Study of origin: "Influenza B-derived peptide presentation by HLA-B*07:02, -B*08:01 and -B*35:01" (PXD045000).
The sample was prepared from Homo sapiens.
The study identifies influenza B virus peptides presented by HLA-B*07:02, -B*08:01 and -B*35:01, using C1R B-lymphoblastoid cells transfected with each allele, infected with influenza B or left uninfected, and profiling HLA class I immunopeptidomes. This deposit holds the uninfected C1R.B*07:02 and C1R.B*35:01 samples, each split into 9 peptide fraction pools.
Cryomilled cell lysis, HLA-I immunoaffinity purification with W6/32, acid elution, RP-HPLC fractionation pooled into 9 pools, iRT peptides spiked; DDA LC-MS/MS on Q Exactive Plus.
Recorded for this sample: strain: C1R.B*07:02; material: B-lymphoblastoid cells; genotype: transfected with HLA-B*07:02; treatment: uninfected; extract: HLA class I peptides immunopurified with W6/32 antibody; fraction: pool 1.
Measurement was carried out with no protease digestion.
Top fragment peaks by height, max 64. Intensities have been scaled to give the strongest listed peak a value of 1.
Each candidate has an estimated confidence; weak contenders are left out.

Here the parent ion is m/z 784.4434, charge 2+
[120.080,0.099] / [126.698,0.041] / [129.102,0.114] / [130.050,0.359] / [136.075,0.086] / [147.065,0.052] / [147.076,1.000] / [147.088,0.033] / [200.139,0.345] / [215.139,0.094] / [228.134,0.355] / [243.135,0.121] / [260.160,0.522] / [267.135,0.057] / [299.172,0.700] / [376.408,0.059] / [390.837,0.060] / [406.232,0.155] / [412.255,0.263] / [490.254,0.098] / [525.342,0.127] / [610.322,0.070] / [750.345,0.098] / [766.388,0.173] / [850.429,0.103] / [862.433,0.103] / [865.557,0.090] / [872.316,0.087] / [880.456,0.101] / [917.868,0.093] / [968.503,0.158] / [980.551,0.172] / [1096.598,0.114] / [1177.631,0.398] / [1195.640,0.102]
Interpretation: NIAILNNNLNTLIQ [99%]
Precursor mass error: -0.5 ppm
Intensity explained: 69%
Bond coverage: 8 of 13
Source protein: HLA class II histocompatibility antigen, DP alpha 1 chain (HLA-DPA1, P20036)
Position in protein: 93-106
Order not shown by the fragments: N1-I2, N6-L9, N10-T11
Assignments:
[120.080,0.099] "?" / [126.698,0.041] "?" / [129.102,0.114] "?" / [130.050,0.359] "y1-NH3" / [136.075,0.086] "?" / [147.065,0.052] "?" / [147.076,1.000] "y1" / [147.088,0.033] "?" / [200.139,0.345] "a2" / [215.139,0.094] "TL internal" / [228.134,0.355] "b2" / [243.135,0.121] "y2-NH3" / [260.160,0.522] "y2" / [267.135,0.057] "?" / [299.172,0.700] "b3" / [376.408,0.059] "?" / [390.837,0.060] "?" / [406.232,0.155] "?" / [412.255,0.263] "b4" / [490.254,0.098] "?" / [525.342,0.127] "b5" / [610.322,0.070] "?" / [750.345,0.098] "?" / [766.388,0.173] "?" / [850.429,0.103] "?" / [862.433,0.103] "?" / [865.557,0.090] "?" / [872.316,0.087] "?" / [880.456,0.101] "?" / [917.868,0.093] "?" / [968.503,0.158] "?" / [980.551,0.172] "b9" / [1096.598,0.114] "?" / [1177.631,0.398] "b11-H2O" / [1195.640,0.102] "b11"